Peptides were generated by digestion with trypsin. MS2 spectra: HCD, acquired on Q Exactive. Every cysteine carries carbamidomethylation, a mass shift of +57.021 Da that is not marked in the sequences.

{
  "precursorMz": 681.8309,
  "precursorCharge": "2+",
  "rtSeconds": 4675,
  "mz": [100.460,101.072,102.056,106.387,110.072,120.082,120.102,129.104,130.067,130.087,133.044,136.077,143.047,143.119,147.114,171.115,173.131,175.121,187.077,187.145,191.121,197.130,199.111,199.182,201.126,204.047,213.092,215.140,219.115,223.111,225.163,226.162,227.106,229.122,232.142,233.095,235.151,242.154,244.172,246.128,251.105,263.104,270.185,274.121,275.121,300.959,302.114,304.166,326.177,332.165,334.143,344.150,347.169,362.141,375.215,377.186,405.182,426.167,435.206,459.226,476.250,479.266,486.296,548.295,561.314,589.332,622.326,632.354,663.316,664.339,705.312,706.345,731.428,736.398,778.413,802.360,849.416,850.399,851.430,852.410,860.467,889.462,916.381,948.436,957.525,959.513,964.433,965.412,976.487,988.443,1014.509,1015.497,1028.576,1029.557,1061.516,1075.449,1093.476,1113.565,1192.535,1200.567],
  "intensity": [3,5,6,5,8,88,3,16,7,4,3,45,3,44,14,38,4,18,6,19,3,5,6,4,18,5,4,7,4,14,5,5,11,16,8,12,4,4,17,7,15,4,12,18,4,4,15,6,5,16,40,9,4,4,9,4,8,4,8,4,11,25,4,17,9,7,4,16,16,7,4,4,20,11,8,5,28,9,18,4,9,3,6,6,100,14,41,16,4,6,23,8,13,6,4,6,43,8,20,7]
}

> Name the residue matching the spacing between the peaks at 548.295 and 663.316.
Gap: 115.021 | Match: aspartate (D) | Residue mass: 115.027

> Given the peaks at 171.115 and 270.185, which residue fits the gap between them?
The gap equals 99.070 and corresponds to valine (V), which has a residue mass of 99.068.

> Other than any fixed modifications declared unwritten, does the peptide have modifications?
The answer is no.

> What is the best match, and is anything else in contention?
GIVEDWDLMER (prob. 99%)

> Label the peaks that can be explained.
{"y1": 175.12, "y2": 304.17, "y3": 435.21, "y4": 548.30, "y5": 663.32, "y5++": 332.17, "y6": 849.42, "y7": 964.43, "y8": 1093.48, "y9": 1192.54, "b2": 171.12, "b3": 270.19, "y8-H2O": 1075.45, "a2": 143.12, "internal VED": 344.15, "immonium E": 102.06}